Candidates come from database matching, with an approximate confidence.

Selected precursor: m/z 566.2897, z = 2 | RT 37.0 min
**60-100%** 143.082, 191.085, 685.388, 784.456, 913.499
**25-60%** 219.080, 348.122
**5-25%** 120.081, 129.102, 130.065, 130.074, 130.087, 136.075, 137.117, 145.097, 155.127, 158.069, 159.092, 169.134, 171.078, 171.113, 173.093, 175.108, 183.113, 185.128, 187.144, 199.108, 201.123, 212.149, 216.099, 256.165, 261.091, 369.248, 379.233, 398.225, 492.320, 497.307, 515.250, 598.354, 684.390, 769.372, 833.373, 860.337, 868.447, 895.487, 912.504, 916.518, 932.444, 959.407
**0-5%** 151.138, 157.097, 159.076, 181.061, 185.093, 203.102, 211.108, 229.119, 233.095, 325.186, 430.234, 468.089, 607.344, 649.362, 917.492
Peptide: SMEVSTQLAR[Label:13C(6)15N(4)] (0.99)
PTMs: a heavy SILAC label on R10; Theoretical neutral mass: 1130.5629 Da; Cleavages seen: 8 of 9; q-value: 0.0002; Protein match: Structural maintenance of chromosomes protein 3 (SMC3, Q9UQE7); Species: Homo sapiens; Observed mass: 1130.565 Da
What each peak is:
* 685.388 = y6
* 191.085 = a2
* 913.499 = y8
* 784.456 = y7
* 219.080 = b2
* 348.122 = b3
* 598.354 = y5
* 185.128 = y1
* 201.123 = int(EV-CO)
* 895.487 = y8-H2O
* 256.165 = y2
* 497.307 = y4
* 369.248 = y3
* 261.091 = int(ME)
* 211.108 = int(EV-H2O)
* 229.119 = int(EV)
* 233.095 = int(ME-CO)

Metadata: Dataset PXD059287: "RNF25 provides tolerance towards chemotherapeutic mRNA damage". The biological source of the sample is Homo sapiens. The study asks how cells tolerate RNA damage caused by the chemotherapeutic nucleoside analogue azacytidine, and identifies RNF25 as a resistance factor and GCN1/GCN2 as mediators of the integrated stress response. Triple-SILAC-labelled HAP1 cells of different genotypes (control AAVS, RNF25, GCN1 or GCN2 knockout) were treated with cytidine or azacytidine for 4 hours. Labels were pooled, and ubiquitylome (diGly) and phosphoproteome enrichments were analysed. Conditions of this sample: strain: HAP1; material: cells; dose: 5 µM; time: 4 hours; extract: diGly (ubiquitin remnant) peptide enrichment. Digest: trypsin. Mass spectrometer Q Exactive Plus, fragmentation HCD.